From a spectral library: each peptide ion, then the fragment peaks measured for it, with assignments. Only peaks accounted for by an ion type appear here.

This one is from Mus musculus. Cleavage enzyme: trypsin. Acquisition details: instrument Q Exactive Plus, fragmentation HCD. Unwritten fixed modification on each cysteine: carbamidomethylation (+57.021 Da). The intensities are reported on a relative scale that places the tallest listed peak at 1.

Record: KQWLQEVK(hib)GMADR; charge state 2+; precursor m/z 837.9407
Peak: 101.071 / 0.139 "imm. Q"; Peak: 159.092 / 0.110 "imm. W"; Peak: 175.119 / 0.502 "y1"; Peak: 239.151 / 0.268 "b2-H2O"; Peak: 240.134 / 0.320 "b2-NH3"
Peak: 257.162 / 0.175 "b2"; Peak: 273.122 / 0.058 "y2-NH3"; Peak: 287.151 / 0.136 "internal-QW-CO"; Peak: 290.148 / 0.060 "y2"; Peak: 315.146 / 0.106 "internal-QW"
Peak: 361.182 / 0.086 "y3"; Peak: 403.203 / 0.052 "internal-K(hib)GM"; Peak: 428.232 / 0.146 "internal-QWL"; Peak: 443.243 / 0.132 "b3"; Peak: 492.225 / 0.060 "y4"
Peak: 528.333 / 0.055 "a4"; Peak: 549.245 / 0.432 "y5"; Peak: 556.324 / 0.112 "b4"; Peak: 763.379 / 0.361 "y6"; Peak: 829.432 / 0.072 "parent-NH3 2+"
Peak: 862.446 / 0.430 "y7"; Peak: 973.470 / 0.058 "y8-H2O"; Peak: 991.492 / 0.434 "y8"; Peak: 1101.538 / 0.133 "y9-H2O"; Peak: 1102.526 / 0.255 "y9-NH3"
Peak: 1119.551 / 0.833 "y9"; Peak: 1232.633 / 0.780 "y10"; Peak: 1418.716 / 1.000 "y11"; Peak: 1529.757 / 0.145 "y12-NH3"; Peak: 1546.771 / 0.164 "y12"
Confidence: 90%

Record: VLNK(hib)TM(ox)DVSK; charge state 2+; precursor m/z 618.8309
Peak: 129.103 / 0.131 "y1-H2O"; Peak: 130.086 / 0.079 "y1-NH3"; Peak: 147.113 / 0.150 "y1"; Peak: 185.165 / 1.000 "a2"; Peak: 213.160 / 0.337 "b2"
Peak: 228.135 / 0.069 "internal-LN"; Peak: 234.146 / 0.304 "y2"; Peak: 249.091 / 0.045 "internal-TM(ox)"; Peak: 327.204 / 0.061 "b3"; Peak: 329.182 / 0.266 "internal-NK(hib)"
Peak: 333.216 / 0.126 "y3"; Peak: 362.140 / 0.036 "internal-M(ox)DV"; Peak: 364.119 / 0.092 "internal-TM(ox)D"; Peak: 430.232 / 0.052 "y4-H2O"; Peak: 442.267 / 0.044 "internal-LNK(hib)"
Peak: 448.247 / 0.099 "y4"; Peak: 455.734 / 0.037 "y7 2+"; Peak: 512.756 / 0.043 "y8 2+"; Peak: 531.282 / 0.111 "y5-CH4SO"; Peak: 578.257 / 0.042 "y5-NH3"
Peak: 595.278 / 0.148 "y5"; Peak: 632.325 / 0.273 "y6-CH4SO"; Peak: 696.324 / 0.427 "y6"; Peak: 846.465 / 0.202 "y7-CH4SO"; Peak: 892.454 / 0.056 "y7-H2O"
Peak: 910.461 / 0.185 "y7"; Peak: 960.503 / 0.459 "y8-CH4SO"; Peak: 1006.495 / 0.063 "y8-H2O"; Peak: 1007.485 / 0.115 "y8-NH3"; Peak: 1024.500 / 0.447 "y8"
Peak: 1137.595 / 0.055 "y9"
Confidence: 90%

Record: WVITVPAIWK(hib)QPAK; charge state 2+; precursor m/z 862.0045
Peak: 129.102 / 0.056 "y1-H2O"; Peak: 141.102 / 0.063 "internal-PA-CO"; Peak: 147.113 / 0.049 "y1"; Peak: 159.092 / 0.387 "imm. W"; Peak: 169.098 / 0.163 "internal-PA"
Peak: 187.146 / 0.070 "internal-IT-CO"; Peak: 197.129 / 0.131 "internal-VP"; Peak: 213.160 / 0.035 "internal-VI"; Peak: 215.140 / 0.090 "internal-IT"; Peak: 218.150 / 0.043 "y2"
Peak: 258.161 / 1.000 "a2"; Peak: 282.182 / 0.196 "internal-PAI"; Peak: 286.156 / 0.976 "b2"; Peak: 296.197 / 0.239 "internal-VIT-H2O"; Peak: 314.210 / 0.073 "internal-VIT"
Peak: 315.204 / 0.258 "y3"; Peak: 343.199 / 0.084 "internal-K(hib)Q"; Peak: 399.239 / 0.100 "b3"; Peak: 401.219 / 0.222 "internal-WK(hib)"; Peak: 425.251 / 0.125 "y4-H2O"
Peak: 426.237 / 0.210 "y4-NH3"; Peak: 443.262 / 0.097 "y4"; Peak: 468.261 / 0.230 "internal-PAIW"; Peak: 482.277 / 0.310 "b4-H2O"; Peak: 500.286 / 0.083 "b4"
Peak: 514.306 / 0.056 "y8 2+"; Peak: 529.280 / 0.156 "internal-WK(hib)Q"; Peak: 657.396 / 0.141 "y5"; Peak: 682.393 / 0.233 "internal-PAIWK(hib)"; Peak: 810.454 / 0.256 "internal-PAIWK(hib)Q"
Peak: 843.473 / 0.194 "y6"; Peak: 956.568 / 0.087 "y7"; Peak: 1027.599 / 0.051 "y8"; Peak: 1124.650 / 0.698 "y9"; Peak: 1223.715 / 0.052 "y10"
Peak: 1324.772 / 0.084 "y11"; Peak: 1437.850 / 0.067 "y12"
Confidence: 85%
Also possible: WVLTVPAIWK(hib)QPAK (5%)

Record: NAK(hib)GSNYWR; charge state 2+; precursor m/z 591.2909
Peak: 136.076 / 0.030 "imm. Y"; Peak: 158.093 / 0.270 "a2"; Peak: 159.093 / 0.031 "imm. W"; Peak: 175.120 / 0.172 "y1"; Peak: 186.088 / 0.064 "b2"
Peak: 259.105 / 0.033 "internal-GSN"; Peak: 272.161 / 0.024 "internal-K(hib)G"; Peak: 344.173 / 0.070 "y2-NH3"; Peak: 361.199 / 0.079 "y2"; Peak: 382.209 / 0.043 "b3-H2O"
Peak: 383.193 / 0.091 "b3-NH3"; Peak: 400.220 / 0.144 "b3"; Peak: 489.744 / 0.025 "y7-H2O 2+"; Peak: 498.752 / 0.042 "y7 2+"; Peak: 507.233 / 0.025 "y3-NH3"
Peak: 524.263 / 0.061 "y3"; Peak: 638.309 / 0.066 "y4"; Peak: 725.339 / 0.167 "y5"; Peak: 764.347 / 0.073 "y6-H2O"; Peak: 765.340 / 0.064 "y6-NH3"
Peak: 782.361 / 1.000 "y6"; Peak: 978.483 / 0.024 "y7-H2O"; Peak: 979.472 / 0.019 "y7-NH3"; Peak: 996.495 / 0.323 "y7"
Confidence: 90%